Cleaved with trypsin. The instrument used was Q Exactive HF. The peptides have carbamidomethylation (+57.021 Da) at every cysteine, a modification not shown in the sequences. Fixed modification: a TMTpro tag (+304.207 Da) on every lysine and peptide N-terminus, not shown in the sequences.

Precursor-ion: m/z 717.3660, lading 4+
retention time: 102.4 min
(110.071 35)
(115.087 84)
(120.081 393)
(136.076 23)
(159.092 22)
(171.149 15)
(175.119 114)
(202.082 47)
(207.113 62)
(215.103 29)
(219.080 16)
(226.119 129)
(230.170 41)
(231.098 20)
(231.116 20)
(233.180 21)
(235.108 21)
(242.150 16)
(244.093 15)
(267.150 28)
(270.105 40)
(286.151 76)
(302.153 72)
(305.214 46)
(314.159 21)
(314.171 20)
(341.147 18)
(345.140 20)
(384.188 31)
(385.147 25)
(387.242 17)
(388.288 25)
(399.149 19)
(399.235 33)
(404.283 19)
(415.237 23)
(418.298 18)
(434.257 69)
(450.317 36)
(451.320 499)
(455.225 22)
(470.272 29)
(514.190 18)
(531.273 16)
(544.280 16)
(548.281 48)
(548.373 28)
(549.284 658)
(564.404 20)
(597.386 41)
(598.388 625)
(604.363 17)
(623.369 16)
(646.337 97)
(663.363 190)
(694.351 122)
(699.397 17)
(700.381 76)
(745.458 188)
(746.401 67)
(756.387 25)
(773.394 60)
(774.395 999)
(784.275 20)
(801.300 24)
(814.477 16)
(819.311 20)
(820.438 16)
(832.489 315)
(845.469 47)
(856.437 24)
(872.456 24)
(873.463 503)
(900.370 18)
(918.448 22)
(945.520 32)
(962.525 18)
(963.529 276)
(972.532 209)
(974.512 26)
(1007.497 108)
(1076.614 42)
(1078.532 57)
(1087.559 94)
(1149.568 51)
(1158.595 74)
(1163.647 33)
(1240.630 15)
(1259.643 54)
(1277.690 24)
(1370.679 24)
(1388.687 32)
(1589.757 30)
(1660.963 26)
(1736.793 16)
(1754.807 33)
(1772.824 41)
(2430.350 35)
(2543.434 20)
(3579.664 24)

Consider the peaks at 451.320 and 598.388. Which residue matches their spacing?
A gap of 147.068 fits phenylalanine (F), residue mass 147.068.

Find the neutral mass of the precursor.
2865.435 Da, found by subtracting 1.00728 from the m/z and multiplying the difference by 4.

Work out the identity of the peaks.
451.320 (y1); 598.388 (y2); 745.458 (y3); 832.489 (y4); 963.529 (y5); 1076.614 (y6); 1163.647 (y7); 1277.690 (y8); 434.257 (b1); 549.284 (b2); 646.337 (b3); 774.395 (b4); 873.463 (b5); 972.532 (b6); 1087.559 (b7); 1158.595 (b8); 1259.643 (b9); 1388.687 (b10); 1589.757 (b12); 814.477 (y4-H2O); 945.520 (y5-H2O); 531.273 (b2-H2O); 756.387 (b4-H2O); 856.437 (b5-NH3); 1370.679 (b10-H2O); 1772.824 (b14-H2O); 746.401 (a4); 845.469 (a5); 202.082 (NS internal); 207.113 (SF-CO internal); 215.103 (VD internal); 219.080 (MS internal); 226.119 (PQ internal); 231.098 (TE internal); 235.108 (SF internal); 244.093 (EN internal); 314.171 (VVD internal); 341.147 (DPQ internal); 345.140 (TEN internal); 120.081 (F immonium); 305.214 (intact tag)

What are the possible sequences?
EDPQVVDATENSNSIMSFFK, probability 0.99

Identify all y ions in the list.
y1, y2, y3, y4, y5, y6, y7 and y8.